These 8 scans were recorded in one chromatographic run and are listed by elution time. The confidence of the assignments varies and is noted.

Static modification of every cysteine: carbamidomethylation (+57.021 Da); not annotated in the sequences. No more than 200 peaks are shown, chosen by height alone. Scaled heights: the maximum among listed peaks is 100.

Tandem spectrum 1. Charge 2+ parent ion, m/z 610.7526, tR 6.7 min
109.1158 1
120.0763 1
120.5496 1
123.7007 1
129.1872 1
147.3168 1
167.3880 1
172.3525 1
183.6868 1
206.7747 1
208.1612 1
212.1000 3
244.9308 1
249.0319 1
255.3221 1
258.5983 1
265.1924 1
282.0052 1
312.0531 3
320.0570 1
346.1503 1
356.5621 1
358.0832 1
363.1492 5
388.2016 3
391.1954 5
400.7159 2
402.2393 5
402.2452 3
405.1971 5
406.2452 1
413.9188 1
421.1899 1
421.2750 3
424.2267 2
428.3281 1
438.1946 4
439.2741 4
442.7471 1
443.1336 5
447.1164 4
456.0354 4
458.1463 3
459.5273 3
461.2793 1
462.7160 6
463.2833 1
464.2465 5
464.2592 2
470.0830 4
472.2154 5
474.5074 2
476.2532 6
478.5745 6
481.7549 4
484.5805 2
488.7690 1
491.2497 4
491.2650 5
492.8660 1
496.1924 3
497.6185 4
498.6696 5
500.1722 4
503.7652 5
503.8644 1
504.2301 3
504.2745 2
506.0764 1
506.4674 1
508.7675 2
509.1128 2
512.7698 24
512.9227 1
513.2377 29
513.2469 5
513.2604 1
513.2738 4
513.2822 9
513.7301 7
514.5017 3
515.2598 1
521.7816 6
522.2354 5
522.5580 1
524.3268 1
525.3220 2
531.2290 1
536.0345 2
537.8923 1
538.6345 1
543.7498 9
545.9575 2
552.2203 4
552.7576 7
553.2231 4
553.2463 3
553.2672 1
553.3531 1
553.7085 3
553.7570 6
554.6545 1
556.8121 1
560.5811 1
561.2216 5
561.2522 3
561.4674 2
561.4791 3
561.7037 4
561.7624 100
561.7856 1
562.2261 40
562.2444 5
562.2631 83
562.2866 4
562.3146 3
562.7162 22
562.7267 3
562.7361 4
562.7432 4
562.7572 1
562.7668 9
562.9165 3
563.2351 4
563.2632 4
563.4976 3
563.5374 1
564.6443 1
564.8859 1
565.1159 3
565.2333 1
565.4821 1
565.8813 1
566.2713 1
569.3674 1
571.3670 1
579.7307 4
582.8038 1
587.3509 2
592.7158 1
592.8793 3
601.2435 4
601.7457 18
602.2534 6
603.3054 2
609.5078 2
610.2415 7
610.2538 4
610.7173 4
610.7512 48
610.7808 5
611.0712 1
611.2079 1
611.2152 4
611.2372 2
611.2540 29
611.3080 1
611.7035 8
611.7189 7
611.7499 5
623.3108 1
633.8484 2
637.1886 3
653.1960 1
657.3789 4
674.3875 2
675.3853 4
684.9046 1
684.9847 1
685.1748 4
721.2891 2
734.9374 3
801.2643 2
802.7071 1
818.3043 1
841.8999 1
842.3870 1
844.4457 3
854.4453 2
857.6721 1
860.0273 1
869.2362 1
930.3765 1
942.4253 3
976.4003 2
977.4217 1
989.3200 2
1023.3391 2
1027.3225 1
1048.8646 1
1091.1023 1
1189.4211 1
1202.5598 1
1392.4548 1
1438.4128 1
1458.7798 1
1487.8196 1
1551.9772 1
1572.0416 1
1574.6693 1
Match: T[Phospho]PTS[Phospho]SGKPSAK
Estimated probability: 0.55
Also possible: T[Phospho]PT[Phospho]SSGKPSAK 0.35; T[Phospho]PTSS[Phospho]GKPSAK 0.05
What each peak is under the best match: 402.2393 -> y4; 587.3509 -> y6; 674.3875 -> y7; 421.1899 -> y8^2+; 942.4253 -> y9; 844.4457 -> y9-H3PO4; 462.7160 -> y9-H2O^2+; 721.2891 -> b7-H3PO4; 801.2643 -> b7-H2O; 976.4003 -> b10-H3PO4; 561.7624 -> precursor-H3PO4^2+; 601.7457 -> precursor-H2O^2+; 610.7512 -> precursor^2+

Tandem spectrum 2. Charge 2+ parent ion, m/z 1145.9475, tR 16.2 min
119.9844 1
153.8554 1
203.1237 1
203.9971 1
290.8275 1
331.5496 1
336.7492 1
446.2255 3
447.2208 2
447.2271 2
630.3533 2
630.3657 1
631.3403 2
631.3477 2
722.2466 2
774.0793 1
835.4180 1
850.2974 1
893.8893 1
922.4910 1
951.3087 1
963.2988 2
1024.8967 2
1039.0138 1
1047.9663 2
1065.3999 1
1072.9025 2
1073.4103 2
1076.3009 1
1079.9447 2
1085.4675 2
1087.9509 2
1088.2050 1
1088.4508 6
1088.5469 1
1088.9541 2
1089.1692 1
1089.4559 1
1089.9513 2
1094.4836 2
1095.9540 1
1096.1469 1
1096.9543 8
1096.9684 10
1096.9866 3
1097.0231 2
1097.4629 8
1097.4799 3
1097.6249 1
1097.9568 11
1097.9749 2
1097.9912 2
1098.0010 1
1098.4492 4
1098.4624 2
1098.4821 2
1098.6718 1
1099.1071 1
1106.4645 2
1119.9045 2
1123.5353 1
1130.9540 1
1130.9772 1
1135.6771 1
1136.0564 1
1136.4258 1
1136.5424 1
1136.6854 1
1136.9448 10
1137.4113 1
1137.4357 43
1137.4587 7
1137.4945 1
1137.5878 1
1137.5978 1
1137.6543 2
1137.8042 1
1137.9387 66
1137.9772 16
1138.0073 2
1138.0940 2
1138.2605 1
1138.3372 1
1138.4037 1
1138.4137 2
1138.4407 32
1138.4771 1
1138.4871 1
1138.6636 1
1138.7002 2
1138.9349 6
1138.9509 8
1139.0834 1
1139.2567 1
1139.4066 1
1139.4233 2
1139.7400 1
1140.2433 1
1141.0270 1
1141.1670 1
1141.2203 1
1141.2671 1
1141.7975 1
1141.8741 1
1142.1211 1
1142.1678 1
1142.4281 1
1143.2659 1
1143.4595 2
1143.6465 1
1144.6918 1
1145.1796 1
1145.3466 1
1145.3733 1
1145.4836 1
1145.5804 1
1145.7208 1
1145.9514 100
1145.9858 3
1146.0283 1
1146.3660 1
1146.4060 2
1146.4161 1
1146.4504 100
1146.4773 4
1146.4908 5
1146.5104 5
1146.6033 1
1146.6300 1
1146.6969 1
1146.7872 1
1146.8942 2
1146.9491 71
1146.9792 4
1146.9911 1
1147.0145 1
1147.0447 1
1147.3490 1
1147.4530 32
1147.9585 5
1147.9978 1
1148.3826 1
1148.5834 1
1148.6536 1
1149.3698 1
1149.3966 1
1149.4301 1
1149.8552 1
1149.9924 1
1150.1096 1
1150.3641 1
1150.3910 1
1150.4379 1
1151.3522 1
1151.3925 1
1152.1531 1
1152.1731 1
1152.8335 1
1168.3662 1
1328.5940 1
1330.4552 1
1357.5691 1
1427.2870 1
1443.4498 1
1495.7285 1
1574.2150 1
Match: QRGS[Phospho]ETGS[Phospho]ETHESDLAPSDK
Estimated probability: 0.35
Also possible: QRGS[Phospho]ET[Phospho]GSETHESDLAPSDK 0.15; QRGS[Phospho]ETGSETHES[Phospho]DLAPSDK 0.10; QRGSET[Phospho]GS[Phospho]ETHESDLAPSDK 0.10
What each peak is under the best match: 446.2255 -> y4; 630.3533 -> y6; 1328.5940 -> y12; 963.2988 -> b8; 1330.4552 -> b11; 1072.9025 -> b19^2+; 722.2466 -> b6-NH3; 1096.9543 -> precursor-H3PO4^2+; 1136.9448 -> precursor-H2O^2+; 1137.4357 -> precursor-NH3^2+; 1145.9514 -> precursor^2+; 447.2271 -> y4 isotope; 1073.4103 -> b19^2+ isotope

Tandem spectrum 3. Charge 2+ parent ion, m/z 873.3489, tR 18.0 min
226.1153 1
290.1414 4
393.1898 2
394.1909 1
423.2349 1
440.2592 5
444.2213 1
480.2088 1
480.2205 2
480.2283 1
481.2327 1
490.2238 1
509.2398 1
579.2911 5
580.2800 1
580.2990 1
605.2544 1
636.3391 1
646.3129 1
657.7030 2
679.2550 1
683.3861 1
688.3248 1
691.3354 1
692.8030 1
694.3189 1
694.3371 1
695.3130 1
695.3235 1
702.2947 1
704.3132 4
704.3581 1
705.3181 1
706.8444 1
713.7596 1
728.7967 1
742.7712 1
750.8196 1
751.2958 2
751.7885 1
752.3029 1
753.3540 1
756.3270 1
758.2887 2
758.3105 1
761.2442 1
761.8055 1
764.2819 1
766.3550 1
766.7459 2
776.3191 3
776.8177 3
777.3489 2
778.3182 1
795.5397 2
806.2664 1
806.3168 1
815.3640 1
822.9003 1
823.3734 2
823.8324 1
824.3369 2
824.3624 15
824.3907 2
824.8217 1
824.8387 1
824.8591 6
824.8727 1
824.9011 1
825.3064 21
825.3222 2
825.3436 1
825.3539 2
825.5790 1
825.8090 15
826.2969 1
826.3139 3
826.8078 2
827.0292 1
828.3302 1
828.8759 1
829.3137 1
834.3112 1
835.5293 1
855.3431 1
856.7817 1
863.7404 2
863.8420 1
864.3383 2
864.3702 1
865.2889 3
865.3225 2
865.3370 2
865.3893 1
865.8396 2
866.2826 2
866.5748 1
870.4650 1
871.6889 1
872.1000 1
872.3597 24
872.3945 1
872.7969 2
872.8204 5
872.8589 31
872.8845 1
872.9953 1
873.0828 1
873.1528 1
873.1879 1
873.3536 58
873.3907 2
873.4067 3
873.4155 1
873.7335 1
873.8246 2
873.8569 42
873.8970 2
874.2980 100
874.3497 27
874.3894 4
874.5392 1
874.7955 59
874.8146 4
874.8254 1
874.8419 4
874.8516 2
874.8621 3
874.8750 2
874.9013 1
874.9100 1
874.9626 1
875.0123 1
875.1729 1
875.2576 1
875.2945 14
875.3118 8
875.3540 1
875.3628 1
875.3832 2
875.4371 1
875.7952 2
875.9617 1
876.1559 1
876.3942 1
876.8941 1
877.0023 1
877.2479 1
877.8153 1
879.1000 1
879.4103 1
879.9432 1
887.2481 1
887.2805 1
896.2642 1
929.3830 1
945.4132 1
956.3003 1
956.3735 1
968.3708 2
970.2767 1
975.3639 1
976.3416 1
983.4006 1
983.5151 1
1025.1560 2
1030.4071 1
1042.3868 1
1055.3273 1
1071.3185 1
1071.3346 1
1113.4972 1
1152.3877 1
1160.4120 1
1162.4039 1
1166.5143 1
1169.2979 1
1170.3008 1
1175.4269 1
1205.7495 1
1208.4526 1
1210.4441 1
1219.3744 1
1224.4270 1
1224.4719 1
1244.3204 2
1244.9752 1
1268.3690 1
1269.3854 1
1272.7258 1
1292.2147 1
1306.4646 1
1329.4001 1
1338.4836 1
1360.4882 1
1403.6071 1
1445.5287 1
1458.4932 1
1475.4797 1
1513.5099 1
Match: HSPAPQCPS[Phospho]PS[Phospho]PPAR
Estimated probability: 0.90
Also possible: n/a
Theoretical neutral mass: 1744.6794 Da
What each peak is: 440.2592 -> y4; 704.3132 -> y6; 968.3708 -> y8; 393.1898 -> b4; 778.3182 -> b7; 1042.3868 -> b9; 423.2349 -> y4-NH3; 1030.4071 -> y9-H3PO4; 1208.4526 -> b11-H3PO4; 824.3624 -> precursor-H3PO4^2+; 864.3383 -> precursor-H2O^2+; 873.3536 -> precursor^2+; 394.1909 -> b4 isotope; 705.3181 -> y6 isotope

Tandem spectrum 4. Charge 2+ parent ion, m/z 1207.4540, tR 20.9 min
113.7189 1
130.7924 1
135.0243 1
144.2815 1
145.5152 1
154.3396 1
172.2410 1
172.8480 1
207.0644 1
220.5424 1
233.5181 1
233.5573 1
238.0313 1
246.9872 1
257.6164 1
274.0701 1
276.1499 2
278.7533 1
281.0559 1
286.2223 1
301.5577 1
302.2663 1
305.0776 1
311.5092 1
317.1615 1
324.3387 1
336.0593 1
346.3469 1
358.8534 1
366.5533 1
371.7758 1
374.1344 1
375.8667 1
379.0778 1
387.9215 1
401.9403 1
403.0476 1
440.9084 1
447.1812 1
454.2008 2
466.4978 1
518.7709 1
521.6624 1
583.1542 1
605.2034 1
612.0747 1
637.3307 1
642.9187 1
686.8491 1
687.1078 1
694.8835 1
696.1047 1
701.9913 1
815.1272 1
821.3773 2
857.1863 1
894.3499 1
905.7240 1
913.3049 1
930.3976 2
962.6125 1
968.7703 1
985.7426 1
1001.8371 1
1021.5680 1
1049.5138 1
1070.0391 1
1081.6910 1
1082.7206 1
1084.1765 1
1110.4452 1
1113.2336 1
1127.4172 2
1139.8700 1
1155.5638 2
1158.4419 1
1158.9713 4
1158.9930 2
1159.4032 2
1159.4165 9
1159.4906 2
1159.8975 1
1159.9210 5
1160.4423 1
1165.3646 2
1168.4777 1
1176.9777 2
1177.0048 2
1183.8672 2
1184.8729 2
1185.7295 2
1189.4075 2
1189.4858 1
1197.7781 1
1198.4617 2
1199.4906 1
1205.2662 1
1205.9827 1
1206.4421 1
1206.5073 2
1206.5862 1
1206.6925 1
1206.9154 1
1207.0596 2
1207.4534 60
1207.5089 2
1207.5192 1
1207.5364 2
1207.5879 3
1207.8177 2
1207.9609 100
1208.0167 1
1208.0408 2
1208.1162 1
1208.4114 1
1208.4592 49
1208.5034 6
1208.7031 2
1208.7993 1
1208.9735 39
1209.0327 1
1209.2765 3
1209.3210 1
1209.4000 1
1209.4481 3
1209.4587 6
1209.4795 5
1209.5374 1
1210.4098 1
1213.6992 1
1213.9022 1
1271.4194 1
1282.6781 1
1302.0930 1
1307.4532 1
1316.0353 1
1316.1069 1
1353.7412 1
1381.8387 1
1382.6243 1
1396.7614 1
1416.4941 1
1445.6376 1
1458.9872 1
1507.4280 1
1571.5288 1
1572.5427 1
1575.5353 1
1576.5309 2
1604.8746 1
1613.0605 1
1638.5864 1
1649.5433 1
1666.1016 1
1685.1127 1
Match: S[Phospho]LDGLSEACGGAGSSGSAES[Phospho]GAGGGR
Estimated probability: 0.35
Also possible: S[Phospho]LDGLSEACGGAGSSGS[Phospho]AESGAGGGR 0.05; SLDGLSEACGGAGS[Phospho]SGSAES[Phospho]GAGGGR 0.05
What each peak is under the best match: 1159.4165 -> y13; 1127.4172 -> b11; 1198.4617 -> b12; 1158.4419 -> precursor-H3PO4^2+; 1207.4534 -> precursor^2+

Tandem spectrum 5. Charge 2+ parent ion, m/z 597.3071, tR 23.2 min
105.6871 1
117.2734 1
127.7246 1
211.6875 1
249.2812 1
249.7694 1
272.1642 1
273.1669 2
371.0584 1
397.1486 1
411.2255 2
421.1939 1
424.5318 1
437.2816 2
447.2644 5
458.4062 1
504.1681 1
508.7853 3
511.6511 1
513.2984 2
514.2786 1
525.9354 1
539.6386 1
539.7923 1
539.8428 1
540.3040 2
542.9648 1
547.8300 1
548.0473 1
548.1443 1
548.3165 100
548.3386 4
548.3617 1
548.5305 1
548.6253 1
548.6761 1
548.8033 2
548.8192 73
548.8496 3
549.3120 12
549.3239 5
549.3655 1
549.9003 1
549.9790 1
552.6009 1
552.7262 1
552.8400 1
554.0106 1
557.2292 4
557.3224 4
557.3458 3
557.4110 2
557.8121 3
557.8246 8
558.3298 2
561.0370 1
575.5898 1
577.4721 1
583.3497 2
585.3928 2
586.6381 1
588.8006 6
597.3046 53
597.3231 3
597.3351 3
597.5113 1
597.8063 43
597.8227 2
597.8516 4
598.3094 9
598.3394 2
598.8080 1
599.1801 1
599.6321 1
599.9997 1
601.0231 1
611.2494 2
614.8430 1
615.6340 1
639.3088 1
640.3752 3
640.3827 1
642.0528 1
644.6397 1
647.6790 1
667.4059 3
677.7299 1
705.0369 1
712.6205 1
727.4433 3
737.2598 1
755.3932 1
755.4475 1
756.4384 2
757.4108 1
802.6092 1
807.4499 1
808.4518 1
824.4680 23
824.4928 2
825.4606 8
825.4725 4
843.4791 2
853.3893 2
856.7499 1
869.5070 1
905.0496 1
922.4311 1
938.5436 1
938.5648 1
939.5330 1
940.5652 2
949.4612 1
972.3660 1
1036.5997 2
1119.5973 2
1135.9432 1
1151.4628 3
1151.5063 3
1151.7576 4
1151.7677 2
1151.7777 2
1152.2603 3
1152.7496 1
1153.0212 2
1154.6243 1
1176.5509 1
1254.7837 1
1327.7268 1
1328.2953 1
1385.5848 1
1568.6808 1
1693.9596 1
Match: RALLETAS[Phospho]PR
Estimated probability: 0.75
Also possible: RALLET[Phospho]ASPR 0.10
What each peak is under the best match: 611.2494 -> y5; 853.3893 -> y7; 583.3497 -> b5; 755.4475 -> b7; 922.4311 -> b8; 755.3932 -> y7-H3PO4; 939.5330 -> y9-H3PO4; 437.2816 -> b4-NH3; 824.4680 -> b8-H3PO4; 727.4433 -> a7; 548.3165 -> precursor-H3PO4^2+; 588.8006 -> precursor-NH3^2+; 597.3046 -> precursor^2+; 825.4725 -> b8-H3PO4 isotope

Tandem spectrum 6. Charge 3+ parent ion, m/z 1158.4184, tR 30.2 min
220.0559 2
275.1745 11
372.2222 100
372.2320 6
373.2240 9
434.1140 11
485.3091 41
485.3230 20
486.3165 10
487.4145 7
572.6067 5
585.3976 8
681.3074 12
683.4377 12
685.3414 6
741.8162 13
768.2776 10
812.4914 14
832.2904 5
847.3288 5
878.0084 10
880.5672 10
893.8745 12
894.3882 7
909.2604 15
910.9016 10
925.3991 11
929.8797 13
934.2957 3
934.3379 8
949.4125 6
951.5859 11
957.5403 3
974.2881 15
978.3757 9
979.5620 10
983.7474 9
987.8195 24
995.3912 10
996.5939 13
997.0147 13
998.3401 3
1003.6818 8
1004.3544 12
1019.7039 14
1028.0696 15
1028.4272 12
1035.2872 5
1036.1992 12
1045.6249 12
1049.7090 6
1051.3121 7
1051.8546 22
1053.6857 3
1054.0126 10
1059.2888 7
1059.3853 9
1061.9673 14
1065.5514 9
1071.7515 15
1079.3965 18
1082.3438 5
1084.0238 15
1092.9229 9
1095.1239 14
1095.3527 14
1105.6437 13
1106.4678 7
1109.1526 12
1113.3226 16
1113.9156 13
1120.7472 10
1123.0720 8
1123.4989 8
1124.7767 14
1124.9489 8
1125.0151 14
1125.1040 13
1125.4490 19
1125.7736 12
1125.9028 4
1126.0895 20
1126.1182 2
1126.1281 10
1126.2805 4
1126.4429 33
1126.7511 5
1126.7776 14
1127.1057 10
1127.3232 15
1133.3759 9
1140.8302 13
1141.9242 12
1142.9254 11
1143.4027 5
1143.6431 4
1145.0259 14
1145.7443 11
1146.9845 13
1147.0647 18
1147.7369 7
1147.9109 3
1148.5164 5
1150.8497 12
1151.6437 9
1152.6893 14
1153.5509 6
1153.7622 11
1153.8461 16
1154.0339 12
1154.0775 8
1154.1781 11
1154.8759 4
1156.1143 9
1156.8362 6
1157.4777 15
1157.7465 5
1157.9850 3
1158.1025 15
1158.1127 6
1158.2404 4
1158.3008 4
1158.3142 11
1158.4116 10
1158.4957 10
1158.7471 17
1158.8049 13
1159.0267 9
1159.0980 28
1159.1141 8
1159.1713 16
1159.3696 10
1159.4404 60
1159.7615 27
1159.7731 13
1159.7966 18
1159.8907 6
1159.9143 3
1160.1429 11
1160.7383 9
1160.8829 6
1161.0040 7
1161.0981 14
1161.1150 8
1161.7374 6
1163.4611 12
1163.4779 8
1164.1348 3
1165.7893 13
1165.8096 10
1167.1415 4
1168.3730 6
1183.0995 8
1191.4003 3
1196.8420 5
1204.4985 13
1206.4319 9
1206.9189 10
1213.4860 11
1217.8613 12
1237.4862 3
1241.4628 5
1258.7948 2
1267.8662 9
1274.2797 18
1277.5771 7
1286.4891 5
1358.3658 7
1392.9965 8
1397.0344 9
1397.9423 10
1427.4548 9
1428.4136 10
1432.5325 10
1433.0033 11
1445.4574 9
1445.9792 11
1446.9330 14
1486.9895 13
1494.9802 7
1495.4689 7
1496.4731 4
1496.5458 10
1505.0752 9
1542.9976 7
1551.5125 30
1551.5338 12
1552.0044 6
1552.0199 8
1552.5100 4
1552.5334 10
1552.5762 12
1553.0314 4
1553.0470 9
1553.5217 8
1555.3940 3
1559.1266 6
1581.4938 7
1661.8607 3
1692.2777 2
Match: EVEEDSEDEEMSEDEEDDS[Phospho]S[Phospho]GEEVVIPQK
Estimated probability: 0.40
Also possible: EVEEDSEDEEMS[Phospho]EDEEDDS[Phospho]SGEEVVIPQK 0.20; EVEEDSEDEEMS[Phospho]EDEEDDSS[Phospho]GEEVVIPQK 0.20
What each peak is under the best match: 275.1745 -> y2; 372.2222 -> y3; 485.3091 -> y4; 683.4377 -> y6; 812.4914 -> y7; 1141.9242 -> y19^2+; 1206.4319 -> y20^2+; 1392.9965 -> y23^2+; 1191.4003 -> b10; 1148.5164 -> y10-NH3; 1092.9229 -> y19-H3PO4^2+; 1158.4116 -> precursor^3+; 373.2240 -> y3 isotope; 486.3165 -> y4 isotope; 1158.7471 -> precursor^3+ isotope

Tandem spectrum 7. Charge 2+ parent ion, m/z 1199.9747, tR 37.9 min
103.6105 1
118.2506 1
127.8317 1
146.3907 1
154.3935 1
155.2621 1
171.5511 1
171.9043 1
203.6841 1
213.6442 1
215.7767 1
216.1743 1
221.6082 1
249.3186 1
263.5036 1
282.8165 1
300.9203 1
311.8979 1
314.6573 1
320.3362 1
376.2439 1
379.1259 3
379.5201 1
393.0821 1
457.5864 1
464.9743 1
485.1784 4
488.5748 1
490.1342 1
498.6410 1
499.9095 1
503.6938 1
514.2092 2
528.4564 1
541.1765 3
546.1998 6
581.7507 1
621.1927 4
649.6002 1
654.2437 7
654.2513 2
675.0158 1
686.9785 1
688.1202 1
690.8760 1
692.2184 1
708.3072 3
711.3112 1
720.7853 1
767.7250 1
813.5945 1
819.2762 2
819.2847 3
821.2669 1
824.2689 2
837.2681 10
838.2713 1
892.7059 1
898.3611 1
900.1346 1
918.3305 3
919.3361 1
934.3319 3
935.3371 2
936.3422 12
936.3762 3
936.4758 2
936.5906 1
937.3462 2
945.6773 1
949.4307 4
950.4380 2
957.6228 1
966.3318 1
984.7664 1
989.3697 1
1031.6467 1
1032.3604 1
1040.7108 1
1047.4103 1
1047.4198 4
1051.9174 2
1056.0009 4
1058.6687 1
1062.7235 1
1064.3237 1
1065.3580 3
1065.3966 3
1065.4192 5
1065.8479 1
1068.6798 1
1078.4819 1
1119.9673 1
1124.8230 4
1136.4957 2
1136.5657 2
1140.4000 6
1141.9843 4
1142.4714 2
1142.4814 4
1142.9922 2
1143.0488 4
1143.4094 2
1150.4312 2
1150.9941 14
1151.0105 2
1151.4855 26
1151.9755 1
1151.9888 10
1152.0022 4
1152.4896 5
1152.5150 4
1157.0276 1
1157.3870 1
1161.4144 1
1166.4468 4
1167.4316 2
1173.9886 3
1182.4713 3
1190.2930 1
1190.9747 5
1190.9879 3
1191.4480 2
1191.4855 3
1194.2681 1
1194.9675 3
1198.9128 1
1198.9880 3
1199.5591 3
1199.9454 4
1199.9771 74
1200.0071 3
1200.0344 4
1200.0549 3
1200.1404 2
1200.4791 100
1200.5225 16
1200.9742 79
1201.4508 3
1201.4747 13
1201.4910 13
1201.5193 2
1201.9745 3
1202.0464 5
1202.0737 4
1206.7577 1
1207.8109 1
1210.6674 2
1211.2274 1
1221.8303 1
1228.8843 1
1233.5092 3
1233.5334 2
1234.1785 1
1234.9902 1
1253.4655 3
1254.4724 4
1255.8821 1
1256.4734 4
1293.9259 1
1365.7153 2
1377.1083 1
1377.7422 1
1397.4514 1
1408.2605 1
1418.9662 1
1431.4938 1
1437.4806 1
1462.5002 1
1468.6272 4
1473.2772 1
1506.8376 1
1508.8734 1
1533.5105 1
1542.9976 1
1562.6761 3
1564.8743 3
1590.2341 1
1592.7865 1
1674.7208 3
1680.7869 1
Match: ECSEAMEVETSVIS[Phospho]IDS[Phospho]PQK
Estimated probability: 0.90
Also possible: n/a
Theoretical neutral mass: 2397.9358 Da
What each peak is: 654.2513 -> y5; 934.3319 -> y7; 1047.4198 -> y8; 1233.5092 -> y10; 1562.6761 -> y13; 837.2681 -> b7; 936.3422 -> b8; 1065.3966 -> b9; 1166.4468 -> b10; 1253.4655 -> b11; 949.4307 -> y8-H3PO4; 1674.7208 -> y14-NH3; 819.2762 -> b7-H2O; 918.3305 -> b8-H2O; 1150.9941 -> precursor-H3PO4^2+; 1190.9747 -> precursor-H2O^2+; 1191.4480 -> precursor-NH3^2+; 1199.9771 -> precursor^2+; 838.2713 -> b7 isotope; 919.3361 -> b8-H2O isotope; 935.3371 -> y7 isotope; 950.4380 -> y8-H3PO4 isotope; 1191.4855 -> precursor-H2O^2+ isotope; 1254.4724 -> b11 isotope

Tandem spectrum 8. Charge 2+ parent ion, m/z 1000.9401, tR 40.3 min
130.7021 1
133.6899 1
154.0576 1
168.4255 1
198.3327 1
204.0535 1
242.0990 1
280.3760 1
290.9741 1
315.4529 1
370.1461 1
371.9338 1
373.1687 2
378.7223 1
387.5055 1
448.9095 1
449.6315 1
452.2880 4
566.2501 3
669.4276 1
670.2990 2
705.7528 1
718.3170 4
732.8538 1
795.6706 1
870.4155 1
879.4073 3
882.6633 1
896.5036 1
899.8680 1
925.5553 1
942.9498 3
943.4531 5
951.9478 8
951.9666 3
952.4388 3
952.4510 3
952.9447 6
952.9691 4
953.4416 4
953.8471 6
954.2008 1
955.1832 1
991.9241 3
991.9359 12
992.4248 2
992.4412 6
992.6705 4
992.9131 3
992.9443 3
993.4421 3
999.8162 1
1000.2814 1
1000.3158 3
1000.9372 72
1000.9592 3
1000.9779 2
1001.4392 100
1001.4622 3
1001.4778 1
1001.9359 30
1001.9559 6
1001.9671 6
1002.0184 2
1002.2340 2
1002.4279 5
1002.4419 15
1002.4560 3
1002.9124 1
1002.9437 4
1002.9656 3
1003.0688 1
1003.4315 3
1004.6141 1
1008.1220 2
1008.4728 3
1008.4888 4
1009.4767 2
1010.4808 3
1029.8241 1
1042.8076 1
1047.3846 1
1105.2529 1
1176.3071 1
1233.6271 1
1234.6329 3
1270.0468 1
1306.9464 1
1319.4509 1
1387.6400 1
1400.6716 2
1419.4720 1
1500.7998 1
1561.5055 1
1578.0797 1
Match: EKDDLS[Phospho]PQPLMTDFER
Estimated probability: 0.90
Also possible: n/a
Theoretical neutral mass: 1999.8598 Da
What each peak is: 566.2501 -> y4; 1008.4888 -> y8; 373.1687 -> b3; 718.3170 -> b12^2+; 670.2990 -> b6-H3PO4; 951.9478 -> precursor-H3PO4^2+; 991.9359 -> precursor-H2O^2+; 1000.9372 -> precursor^2+; 952.4510 -> precursor-H3PO4^2+ isotope; 952.9447 -> precursor-H3PO4^2+ 2nd isotope; 953.4416 -> precursor-H3PO4^2+ 3rd isotope; 992.4412 -> precursor-H2O^2+ isotope; 992.9443 -> precursor-H2O^2+ 2nd isotope; 993.4421 -> precursor-H2O^2+ 3rd isotope; 1001.4392 -> precursor^2+ isotope; 1001.9359 -> precursor^2+ 2nd isotope

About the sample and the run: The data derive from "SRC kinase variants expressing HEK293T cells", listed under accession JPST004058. The sample material stems from Homo sapiens. Experimental condition: strain: HEK293T; material: cell lysate; extract: TiO2 phosphopeptide enrichment; genotype: GFP only (control). Protease: trypsin.